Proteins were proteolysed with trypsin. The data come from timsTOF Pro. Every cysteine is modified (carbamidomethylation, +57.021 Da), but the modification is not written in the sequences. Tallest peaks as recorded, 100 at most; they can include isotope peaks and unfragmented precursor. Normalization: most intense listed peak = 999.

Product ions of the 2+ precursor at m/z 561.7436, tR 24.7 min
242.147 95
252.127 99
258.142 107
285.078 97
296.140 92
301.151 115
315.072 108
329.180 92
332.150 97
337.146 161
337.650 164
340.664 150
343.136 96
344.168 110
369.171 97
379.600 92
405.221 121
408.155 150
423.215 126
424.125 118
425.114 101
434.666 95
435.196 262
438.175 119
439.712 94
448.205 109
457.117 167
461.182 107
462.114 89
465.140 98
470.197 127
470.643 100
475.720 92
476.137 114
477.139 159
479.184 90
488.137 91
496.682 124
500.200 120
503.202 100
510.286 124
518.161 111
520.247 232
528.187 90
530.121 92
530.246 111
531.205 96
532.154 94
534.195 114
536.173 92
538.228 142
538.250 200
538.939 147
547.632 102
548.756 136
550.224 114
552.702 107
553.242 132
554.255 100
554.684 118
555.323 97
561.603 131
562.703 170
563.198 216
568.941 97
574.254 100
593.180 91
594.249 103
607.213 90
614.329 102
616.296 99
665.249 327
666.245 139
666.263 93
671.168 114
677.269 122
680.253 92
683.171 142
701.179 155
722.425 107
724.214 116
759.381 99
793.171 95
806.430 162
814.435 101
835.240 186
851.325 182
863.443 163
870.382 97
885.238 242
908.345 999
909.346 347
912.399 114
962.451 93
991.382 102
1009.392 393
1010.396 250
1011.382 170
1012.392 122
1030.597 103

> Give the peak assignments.
  435.196 y3 +MER
  550.224 y4 +D
  665.249 y5 +D
  851.325 y6 +W
  908.345 y7 +G
  1009.392 y8 +T
  991.382 y8-H2O
  496.682 y8-NH3²⁺
  909.346 y7+i
  1010.396 y8+i

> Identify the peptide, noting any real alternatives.
ITGWDDMER (secure)

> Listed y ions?
y3, y4, y5, y6, y7 and y8.

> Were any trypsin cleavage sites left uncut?
No site was missed.